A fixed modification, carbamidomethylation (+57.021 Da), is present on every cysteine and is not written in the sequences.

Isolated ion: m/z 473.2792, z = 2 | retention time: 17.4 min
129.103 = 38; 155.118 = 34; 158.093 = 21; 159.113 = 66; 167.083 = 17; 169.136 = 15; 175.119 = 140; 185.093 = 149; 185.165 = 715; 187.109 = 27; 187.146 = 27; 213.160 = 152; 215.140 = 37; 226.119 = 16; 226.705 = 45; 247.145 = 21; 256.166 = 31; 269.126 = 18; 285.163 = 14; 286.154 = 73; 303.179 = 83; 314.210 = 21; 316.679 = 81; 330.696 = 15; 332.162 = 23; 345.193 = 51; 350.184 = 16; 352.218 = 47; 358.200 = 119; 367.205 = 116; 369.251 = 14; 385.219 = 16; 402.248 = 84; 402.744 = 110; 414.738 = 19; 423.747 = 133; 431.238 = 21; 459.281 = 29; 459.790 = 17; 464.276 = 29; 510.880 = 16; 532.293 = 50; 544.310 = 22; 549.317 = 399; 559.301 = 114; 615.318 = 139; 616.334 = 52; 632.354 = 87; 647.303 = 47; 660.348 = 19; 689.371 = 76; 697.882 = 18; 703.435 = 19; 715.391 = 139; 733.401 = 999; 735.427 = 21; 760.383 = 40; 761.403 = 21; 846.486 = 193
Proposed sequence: VLTSLAWR [likely, 80%]
Precursor neutral mass: 944.544 Da
Peak assignments: 158.09 y1-17 | 175.12 y1 | 185.17 a2 | 187.15 internal LT-28 | 213.16 b2 | 215.14 internal LT | 314.21 b3 | 316.68 y5^2+ | 358.20 y6-18^2+ | 367.21 y6^2+ | 414.74 y7-18^2+ | 423.75 y7^2+ | 464.28 p-18^2+ | 632.35 y5 | 715.39 y6-18 | 733.40 y6 | 846.49 y7

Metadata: Biological source: Homo sapiens. Recorded for this sample: strain: HEK293T; material: nuclear extract; extract: pull-down with biotinylated G4-containing core promoter DNA; treatment: vehicle (DMSO). Digestion protease: trypsin. The mass spectrometer used was Orbitrap Exploris 480, with HCD as the fragmentation method.